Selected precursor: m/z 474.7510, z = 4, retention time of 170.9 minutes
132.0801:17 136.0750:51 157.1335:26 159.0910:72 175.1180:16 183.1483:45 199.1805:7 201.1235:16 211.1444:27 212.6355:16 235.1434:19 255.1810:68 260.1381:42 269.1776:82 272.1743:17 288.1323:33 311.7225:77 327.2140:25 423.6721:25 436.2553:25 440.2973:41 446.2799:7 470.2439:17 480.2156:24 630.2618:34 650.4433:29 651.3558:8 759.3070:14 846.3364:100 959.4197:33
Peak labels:
- 630.2618: y5
- 759.3070: y6
- 846.3364: y7
- 423.6721: y7++
- 959.4197: y8
- 480.2156: y8++
- 327.2140: b3
- 440.2973: b4
- 269.1776: b5++
- 470.2439: parent-H2O++++
- 183.1483: int(LP-CO)
- 201.1235: int(LS)
- 211.1444: int(LP)
- 260.1381: int(TW-CO)
- 288.1323: int(TW)
- 159.0910: W immonium
Peptide candidates:
- GIRLPLTWLSEGC[Carbamidomethyl]HEK 99%
Calculated mass: 1894.9724 Da
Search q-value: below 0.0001
Organism: Pseudomonas putida
Precursor neutral mass: 1894.975 Da
Order not fixed by the main ion series: G1-R3, L6-W8, G12-K16

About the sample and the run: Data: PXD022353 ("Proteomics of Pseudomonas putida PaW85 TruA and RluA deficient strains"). In terms of species, the sample is from Pseudomonas putida KT2440. Recorded for this sample: strain: PaW85 (KT2440 isogenic); material: whole cells; genotype: rluA deletion; medium: M9 glucose + casamino acids; time: mid-log phase. Proteins were subjected to digestion with trypsin. MS instrument: LTQ Orbitrap XL.